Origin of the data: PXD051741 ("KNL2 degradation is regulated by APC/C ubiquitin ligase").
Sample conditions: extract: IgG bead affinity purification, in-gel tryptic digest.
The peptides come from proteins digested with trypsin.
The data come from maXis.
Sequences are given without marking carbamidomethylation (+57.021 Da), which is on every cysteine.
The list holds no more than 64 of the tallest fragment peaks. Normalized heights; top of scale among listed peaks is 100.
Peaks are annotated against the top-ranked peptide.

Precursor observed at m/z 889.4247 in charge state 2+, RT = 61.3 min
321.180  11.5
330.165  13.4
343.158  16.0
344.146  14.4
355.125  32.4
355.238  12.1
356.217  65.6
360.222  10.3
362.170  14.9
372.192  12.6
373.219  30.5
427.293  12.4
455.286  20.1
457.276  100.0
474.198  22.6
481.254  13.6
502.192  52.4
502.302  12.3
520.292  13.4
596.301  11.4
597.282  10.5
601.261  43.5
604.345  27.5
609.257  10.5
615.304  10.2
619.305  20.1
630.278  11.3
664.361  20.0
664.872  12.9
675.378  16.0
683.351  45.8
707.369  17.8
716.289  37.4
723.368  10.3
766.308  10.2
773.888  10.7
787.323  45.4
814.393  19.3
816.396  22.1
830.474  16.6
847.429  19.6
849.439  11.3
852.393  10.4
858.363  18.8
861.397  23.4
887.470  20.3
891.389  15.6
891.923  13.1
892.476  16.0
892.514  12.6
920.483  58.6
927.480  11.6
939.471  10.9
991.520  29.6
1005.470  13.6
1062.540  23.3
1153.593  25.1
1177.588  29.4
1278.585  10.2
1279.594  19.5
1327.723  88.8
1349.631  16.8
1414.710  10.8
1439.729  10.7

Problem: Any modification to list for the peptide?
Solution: Yes, report cyclisation to pyroglutamate on the N-terminus.

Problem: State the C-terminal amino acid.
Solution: Lysine [K].

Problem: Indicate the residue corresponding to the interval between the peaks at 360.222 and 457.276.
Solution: The distance between the peaks is 97.054, which fits the residue mass of proline (P), 97.053.

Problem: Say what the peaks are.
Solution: 355.125 is b3+, 360.222 is y4+, 362.170 is int. FVD, 457.276 is y5+, 474.198 is a4+, 502.192 is b4+, 601.261 is b5+, 604.345 is y6+, 675.378 is y7+, 716.289 is b6+, 787.323 is b7+, 858.363 is b8+, 920.483 is y10+, 991.520 is y11+, 1177.588 is y13+

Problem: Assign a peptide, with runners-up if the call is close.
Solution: [-17.0265]-QNEFVDAAGTSAFPGVGK
Assignment confidence: very high, 99%

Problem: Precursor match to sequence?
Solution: By calculation the m/z is 889.4232, which means an error of +1.7 ppm.